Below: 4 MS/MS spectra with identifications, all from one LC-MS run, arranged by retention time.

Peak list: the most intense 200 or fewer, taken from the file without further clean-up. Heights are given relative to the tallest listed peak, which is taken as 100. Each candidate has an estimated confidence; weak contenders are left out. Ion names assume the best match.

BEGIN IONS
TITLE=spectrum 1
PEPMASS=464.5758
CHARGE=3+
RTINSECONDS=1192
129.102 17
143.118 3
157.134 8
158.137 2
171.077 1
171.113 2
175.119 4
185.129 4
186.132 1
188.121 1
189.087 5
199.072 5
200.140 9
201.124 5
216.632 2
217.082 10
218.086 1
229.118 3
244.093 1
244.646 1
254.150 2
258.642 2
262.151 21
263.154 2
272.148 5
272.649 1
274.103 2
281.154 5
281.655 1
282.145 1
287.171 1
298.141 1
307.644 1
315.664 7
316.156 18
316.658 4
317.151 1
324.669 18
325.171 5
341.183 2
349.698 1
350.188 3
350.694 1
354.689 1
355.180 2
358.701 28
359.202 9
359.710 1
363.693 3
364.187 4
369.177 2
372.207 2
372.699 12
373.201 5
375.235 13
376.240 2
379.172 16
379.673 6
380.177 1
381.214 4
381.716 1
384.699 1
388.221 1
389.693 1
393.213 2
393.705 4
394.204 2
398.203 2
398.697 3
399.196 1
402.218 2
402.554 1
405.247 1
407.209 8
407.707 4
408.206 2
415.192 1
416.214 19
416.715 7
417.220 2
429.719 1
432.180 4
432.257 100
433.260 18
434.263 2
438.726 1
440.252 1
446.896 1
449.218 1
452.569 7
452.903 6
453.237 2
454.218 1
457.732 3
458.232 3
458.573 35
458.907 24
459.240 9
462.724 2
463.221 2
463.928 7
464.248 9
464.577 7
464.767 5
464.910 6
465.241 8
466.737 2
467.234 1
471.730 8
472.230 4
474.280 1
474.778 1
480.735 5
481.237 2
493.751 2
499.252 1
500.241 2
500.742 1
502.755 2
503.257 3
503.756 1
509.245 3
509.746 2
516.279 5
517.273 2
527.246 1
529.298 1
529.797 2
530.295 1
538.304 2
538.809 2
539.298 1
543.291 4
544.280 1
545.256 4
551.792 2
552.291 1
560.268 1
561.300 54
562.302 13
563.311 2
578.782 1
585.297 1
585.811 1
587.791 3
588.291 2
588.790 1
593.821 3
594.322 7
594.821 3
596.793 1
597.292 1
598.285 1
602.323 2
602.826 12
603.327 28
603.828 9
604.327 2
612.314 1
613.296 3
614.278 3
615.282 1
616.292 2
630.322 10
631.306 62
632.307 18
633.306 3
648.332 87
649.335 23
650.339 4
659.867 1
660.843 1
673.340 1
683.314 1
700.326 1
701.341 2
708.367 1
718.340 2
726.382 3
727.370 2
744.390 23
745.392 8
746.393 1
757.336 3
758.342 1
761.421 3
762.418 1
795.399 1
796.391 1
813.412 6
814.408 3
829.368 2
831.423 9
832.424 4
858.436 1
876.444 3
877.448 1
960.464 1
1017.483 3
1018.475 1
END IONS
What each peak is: 143.118 [int. GI-CO], 171.077 [int. ST-H2O], 171.113 [int. GI], 175.119 [y1], 188.121 [y3^2+], 189.087 [int. ST], 199.072 [int. SE-H2O], 200.140 [b2], 201.124 [int. LS], 216.632 [y4^2+], 217.082 [int. SE], 218.086 [int. SE iso1], 229.118 [int. DL], 244.093 [int. QD], 258.642 [b5^2+], 262.151 [y2], 263.154 [y2 iso1], 272.148 [y5-H2O^2+], 272.649 [y5-H2O^2+ iso1], 274.103 [int. SEG], 281.154 [y5^2+], 281.655 [y5^2+ iso1], 287.171 [b3], 307.644 [b6-NH3^2+], 315.664 [y6-H2O^2+], 316.156 [b6^2+], 316.658 [b6^2+ iso1], 324.669 [y6^2+], 325.171 [y6^2+ iso1], 363.693 [b7-H2O^2+], 364.187 [b7-NH3^2+], 372.207 [y7-H2O^2+], 372.699 [b7^2+], 373.201 [b7^2+ iso1], 375.235 [y3], 376.240 [y3 iso1], 381.214 [y7^2+], 381.716 [y7^2+ iso1], 388.221 [b4], 407.209 [b8-H2O^2+], 407.707 [b8-H2O^2+ iso1], 408.206 [b8-H2O^2+ iso2], 416.214 [b8^2+], 416.715 [b8^2+ iso1], 417.220 [b8^2+ iso2], 429.719 [y8-H2O^2+], 432.257 [y4], 433.260 [y4 iso1], 434.263 [y4 iso2], 438.726 [y8^2+], 458.573 [p-H2O^3+], 458.907 [p-H2O^3+ iso1], 459.240 [p-H2O^3+ iso2], 464.577 [p^3+], 464.910 [p^3+ iso1], 465.241 [p^3+ iso2], 471.730 [b9-H2O^2+], 472.230 [b9-H2O^2+ iso1], 480.735 [b9^2+], 481.237 [b9^2+ iso1], 493.751 [y9-H2O^2+], 499.252 [b5-NH3], 500.241 [b10-H2O^2+], 500.742 [b10-H2O^2+ iso1], 502.755 [y9^2+], 509.245 [b10^2+], 509.746 [b10^2+ iso1], 516.279 [b5], 543.291 [y5-H2O], 561.300 [y5], 562.302 [y5 iso1], 563.311 [y5 iso2], 587.791 [y11-H2O^2+], 588.291 [y11-H2O^2+ iso1], 588.790 [y11-H2O^2+ iso2], 596.793 [y11^2+], 597.292 [y11^2+ iso1], 613.296 [b6-H2O], 614.278 [b6-NH3], 615.282 [b6-NH3 iso1], 630.322 [y6-H2O], 631.306 [b6], 632.307 [b6 iso1], 633.306 [b6 iso2], 648.332 [y6], 649.335 [y6 iso1], 650.339 [y6 iso2], 660.843 [y12^2+], 726.382 [b7-H2O], 744.390 [b7], 745.392 [b7 iso1], 746.393 [b7 iso2], 761.421 [y7], 762.418 [y7 iso1], 813.412 [b8-H2O], 814.408 [b8-H2O iso1], 831.423 [b8], 832.424 [b8 iso1], 858.436 [y8-H2O], 876.444 [y8], 877.448 [y8 iso1], 960.464 [b9], 1017.483 [b10]
Possible sequences:
1. AKSTQDLSEGISR	very high, 99%

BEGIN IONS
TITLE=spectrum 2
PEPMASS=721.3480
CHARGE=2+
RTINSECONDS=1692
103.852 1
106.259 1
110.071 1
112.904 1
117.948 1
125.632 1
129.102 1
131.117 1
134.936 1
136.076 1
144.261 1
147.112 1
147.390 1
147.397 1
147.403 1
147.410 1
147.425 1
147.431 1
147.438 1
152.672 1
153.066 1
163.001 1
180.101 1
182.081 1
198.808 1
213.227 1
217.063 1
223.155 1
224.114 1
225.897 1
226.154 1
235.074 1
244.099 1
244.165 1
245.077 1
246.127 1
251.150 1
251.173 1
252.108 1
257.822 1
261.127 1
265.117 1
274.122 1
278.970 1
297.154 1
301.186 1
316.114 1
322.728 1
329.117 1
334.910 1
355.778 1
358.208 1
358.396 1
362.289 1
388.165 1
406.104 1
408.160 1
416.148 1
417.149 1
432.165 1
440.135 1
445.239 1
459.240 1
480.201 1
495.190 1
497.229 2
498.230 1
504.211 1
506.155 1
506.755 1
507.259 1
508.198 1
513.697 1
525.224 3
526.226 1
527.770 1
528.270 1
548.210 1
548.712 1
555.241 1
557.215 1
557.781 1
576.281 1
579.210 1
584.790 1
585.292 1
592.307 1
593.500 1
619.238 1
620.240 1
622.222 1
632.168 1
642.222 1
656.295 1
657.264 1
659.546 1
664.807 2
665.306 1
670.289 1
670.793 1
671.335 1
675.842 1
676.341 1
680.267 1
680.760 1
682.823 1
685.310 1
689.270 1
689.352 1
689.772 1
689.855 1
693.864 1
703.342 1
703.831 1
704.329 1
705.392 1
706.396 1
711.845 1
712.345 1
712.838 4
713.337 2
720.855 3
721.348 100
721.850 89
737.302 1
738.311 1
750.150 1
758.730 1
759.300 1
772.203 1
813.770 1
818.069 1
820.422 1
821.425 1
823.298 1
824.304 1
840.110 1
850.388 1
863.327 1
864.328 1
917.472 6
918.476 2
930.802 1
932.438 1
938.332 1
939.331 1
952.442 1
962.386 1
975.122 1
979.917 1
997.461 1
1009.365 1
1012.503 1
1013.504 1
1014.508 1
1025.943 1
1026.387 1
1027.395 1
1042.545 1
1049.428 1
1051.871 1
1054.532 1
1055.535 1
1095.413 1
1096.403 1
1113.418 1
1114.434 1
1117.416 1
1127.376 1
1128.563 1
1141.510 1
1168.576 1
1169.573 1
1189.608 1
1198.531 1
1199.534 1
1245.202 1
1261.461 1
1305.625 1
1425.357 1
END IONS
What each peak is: 110.071 [imm. H], 129.102 [y1-H2O], 147.112 [y1], 224.114 [int. NH-CO], 226.154 [y2-H2O], 244.165 [y2], 246.127 [a2], 252.108 [int. NH], 274.122 [b2], 301.186 [y3], 358.208 [y4], 388.165 [b3], 445.239 [y5], 459.240 [y9^2+], 497.229 [a4], 498.230 [a4 iso1], 508.198 [b4-NH3], 525.224 [b4], 526.226 [b4 iso1], 527.770 [y10^2+], 528.270 [y10^2+ iso1], 576.281 [y11-NH3^2+], 584.790 [y11^2+], 585.292 [y11^2+ iso1], 592.307 [y6], 656.295 [y12-NH3^2+], 664.807 [y12^2+], 665.306 [y12^2+ iso1], 705.392 [y7], 706.396 [y7 iso1], 712.345 [p-H2O^2+], 712.838 [p-NH3^2+], 713.337 [p-NH3^2+ iso1], 721.348 [p^2+], 721.850 [p^2+ iso1], 737.302 [b6], 738.311 [b6 iso1], 820.422 [y8], 821.425 [y8 iso1], 850.388 [b7], 917.472 [y9], 918.476 [y9 iso1], 997.461 [b8], 1054.532 [y10], 1055.535 [y10 iso1], 1141.510 [b10], 1168.576 [y11], 1169.573 [y11 iso1], 1198.531 [b11], 1199.534 [b11 iso1]
Possible sequences:
1. IC[Carbamidomethyl]NHPDLFSGGPK	very high, 99%

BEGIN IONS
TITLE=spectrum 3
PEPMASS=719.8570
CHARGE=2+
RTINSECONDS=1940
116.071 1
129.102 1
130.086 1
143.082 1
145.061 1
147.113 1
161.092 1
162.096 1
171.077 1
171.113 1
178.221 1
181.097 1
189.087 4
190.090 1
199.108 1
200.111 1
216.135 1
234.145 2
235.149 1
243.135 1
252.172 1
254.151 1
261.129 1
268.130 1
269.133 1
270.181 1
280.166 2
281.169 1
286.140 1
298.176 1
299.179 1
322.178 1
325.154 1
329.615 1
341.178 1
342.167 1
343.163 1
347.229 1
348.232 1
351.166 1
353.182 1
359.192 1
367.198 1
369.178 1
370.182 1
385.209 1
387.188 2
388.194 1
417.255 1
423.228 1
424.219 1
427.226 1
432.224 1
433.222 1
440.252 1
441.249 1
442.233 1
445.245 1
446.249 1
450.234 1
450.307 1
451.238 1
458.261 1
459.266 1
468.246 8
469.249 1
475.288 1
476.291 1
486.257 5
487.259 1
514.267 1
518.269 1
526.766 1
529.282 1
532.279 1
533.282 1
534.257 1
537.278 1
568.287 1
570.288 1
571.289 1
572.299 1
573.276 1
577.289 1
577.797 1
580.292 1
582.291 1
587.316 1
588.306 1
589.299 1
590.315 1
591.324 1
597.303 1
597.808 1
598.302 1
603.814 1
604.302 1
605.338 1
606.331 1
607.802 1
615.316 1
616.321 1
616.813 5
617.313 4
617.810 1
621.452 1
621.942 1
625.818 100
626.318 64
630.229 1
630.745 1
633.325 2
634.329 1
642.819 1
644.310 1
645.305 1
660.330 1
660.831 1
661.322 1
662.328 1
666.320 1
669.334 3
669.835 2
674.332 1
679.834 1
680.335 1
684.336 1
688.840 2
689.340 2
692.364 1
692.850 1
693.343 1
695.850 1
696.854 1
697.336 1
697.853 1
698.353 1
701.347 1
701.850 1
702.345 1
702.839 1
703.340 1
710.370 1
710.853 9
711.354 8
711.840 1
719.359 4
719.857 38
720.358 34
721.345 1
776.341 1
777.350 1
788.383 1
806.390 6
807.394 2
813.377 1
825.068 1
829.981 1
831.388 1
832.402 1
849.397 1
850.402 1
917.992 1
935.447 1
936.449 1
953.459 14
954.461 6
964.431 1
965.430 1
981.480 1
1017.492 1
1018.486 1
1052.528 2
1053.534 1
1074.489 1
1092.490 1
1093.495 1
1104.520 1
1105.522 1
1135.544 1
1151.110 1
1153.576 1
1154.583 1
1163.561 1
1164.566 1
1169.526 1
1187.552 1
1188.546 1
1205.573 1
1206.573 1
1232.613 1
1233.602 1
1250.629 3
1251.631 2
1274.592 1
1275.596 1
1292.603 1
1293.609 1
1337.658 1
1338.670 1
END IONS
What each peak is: 129.102 [y1-H2O], 130.086 [y1-NH3], 147.113 [y1], 161.092 [a2], 162.096 [a2 iso1], 171.077 [b2-H2O], 171.113 [int. PT-CO], 181.097 [int. PT-H2O], 189.087 [b2], 190.090 [b2 iso1], 199.108 [int. PT], 200.111 [int. PT iso1], 216.135 [y2-H2O], 234.145 [y2], 235.149 [y2 iso1], 268.130 [b3-H2O], 269.133 [b3-H2O iso1], 280.166 [int. PTV-H2O], 281.169 [int. PTV-H2O iso1], 286.140 [b3], 298.176 [int. PTV], 299.179 [int. PTV iso1], 347.229 [y3], 348.232 [y3 iso1], 359.192 [a4], 369.178 [b4-H2O], 370.182 [b4-H2O iso1], 385.209 [int. SPTV], 387.188 [b4], 388.194 [b4 iso1], 445.245 [int. PTVF], 446.249 [int. PTVF iso1], 458.261 [y4-NH3], 459.266 [y4-NH3 iso1], 468.246 [b5-H2O], 469.249 [b5-H2O iso1], 475.288 [y4], 476.291 [y4 iso1], 486.257 [b5], 487.259 [b5 iso1], 526.766 [y9^2+], 532.279 [int. PTVFS], 533.282 [int. PTVFS iso1], 568.287 [y10-H2O^2+], 572.299 [y5-H2O], 577.289 [y10^2+], 590.315 [y5], 591.324 [y5 iso1], 615.316 [b6-H2O], 616.321 [b6-H2O iso1], 616.813 [y11-H2O^2+], 617.313 [y11-H2O^2+ iso1], 617.810 [y11-H2O^2+ iso2], 625.818 [y11^2+], 626.318 [y11^2+ iso1], 633.325 [b6], 634.329 [b6 iso1], 660.330 [y12-H2O^2+], 660.831 [y12-H2O^2+ iso1], 661.322 [int. PTVFSE], 662.328 [int. PTVFSE iso1], 669.334 [y12^2+], 669.835 [y12^2+ iso1], 701.347 [y6-H2O], 702.345 [b7-H2O], 710.853 [p-H2O^2+], 711.354 [p-H2O^2+ iso1], 719.857 [p^2+], 720.358 [p^2+ iso1], 788.383 [y7-H2O], 806.390 [y7], 807.394 [y7 iso1], 831.388 [b8-H2O], 849.397 [b8], 850.402 [b8 iso1], 935.447 [y8-H2O], 936.449 [y8-H2O iso1], 953.459 [y8], 954.461 [y8 iso1], 964.431 [b9], 965.430 [b9 iso1], 1052.528 [y9], 1053.534 [y9 iso1], 1092.490 [b10], 1093.495 [b10 iso1], 1153.576 [y10], 1154.583 [y10 iso1], 1187.552 [b11-H2O], 1188.546 [b11-H2O iso1], 1205.573 [b11], 1206.573 [b11 iso1], 1232.613 [y11-H2O], 1233.602 [y11-NH3], 1250.629 [y11], 1251.631 [y11 iso1], 1274.592 [b12-H2O], 1275.596 [b12-H2O iso1], 1292.603 [b12], 1293.609 [b12 iso1], 1337.658 [y12], 1338.670 [y12 iso1]
Possible sequences:
1. TSPTVFSEDQLSK	very high, 99%

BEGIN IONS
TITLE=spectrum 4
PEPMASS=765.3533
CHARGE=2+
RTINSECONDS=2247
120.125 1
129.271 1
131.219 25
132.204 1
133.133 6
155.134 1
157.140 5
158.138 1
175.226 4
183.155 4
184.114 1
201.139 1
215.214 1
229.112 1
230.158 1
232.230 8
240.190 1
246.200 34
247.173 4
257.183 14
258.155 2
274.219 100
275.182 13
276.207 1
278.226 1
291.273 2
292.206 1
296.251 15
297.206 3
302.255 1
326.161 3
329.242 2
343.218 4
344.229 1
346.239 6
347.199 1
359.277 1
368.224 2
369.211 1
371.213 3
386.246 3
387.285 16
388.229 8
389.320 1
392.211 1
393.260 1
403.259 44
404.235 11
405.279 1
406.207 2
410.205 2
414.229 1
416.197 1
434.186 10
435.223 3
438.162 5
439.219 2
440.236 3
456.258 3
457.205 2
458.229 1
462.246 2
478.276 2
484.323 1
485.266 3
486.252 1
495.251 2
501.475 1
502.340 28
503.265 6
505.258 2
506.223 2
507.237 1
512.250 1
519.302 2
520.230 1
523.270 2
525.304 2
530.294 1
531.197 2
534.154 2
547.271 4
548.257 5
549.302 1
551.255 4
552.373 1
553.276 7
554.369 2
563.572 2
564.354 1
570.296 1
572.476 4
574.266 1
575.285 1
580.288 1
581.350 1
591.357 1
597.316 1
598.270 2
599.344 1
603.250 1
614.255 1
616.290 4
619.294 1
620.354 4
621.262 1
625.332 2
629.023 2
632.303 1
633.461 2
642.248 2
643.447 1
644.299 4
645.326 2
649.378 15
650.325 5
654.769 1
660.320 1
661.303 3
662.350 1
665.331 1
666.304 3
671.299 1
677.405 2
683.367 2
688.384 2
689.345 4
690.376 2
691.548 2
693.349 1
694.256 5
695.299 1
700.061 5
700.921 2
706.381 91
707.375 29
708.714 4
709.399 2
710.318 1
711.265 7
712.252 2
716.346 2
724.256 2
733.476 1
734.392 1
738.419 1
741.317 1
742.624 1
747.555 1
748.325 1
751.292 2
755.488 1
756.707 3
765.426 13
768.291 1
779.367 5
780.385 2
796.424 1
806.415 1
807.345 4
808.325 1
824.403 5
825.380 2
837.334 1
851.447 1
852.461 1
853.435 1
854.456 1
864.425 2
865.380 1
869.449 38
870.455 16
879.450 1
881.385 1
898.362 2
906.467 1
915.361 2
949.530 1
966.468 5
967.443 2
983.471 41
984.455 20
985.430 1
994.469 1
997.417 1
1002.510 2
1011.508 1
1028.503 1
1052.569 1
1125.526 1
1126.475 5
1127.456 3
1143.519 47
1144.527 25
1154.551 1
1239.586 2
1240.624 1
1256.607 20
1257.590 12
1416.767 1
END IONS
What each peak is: 435.223 [y8^2+], 632.303 [y6-NH3], 689.345 [y7-NH3], 983.471 [y9], 1126.475 [y10-NH3], 1143.519 [y10], 1144.527 [y10 iso1], 1256.607 [y11]
Possible sequences:
1. IC[Carbamidomethyl]IC[Carbamidomethyl]NYGFVGNGR	high, 90%

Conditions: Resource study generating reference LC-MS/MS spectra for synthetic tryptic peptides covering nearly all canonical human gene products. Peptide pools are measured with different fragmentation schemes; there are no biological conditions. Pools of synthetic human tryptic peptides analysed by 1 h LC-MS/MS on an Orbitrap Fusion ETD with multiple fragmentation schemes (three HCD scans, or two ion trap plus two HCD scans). Recorded for this sample: run type: standard. Acquired with HCD fragmentation. Origin: chemical peptide synthesis.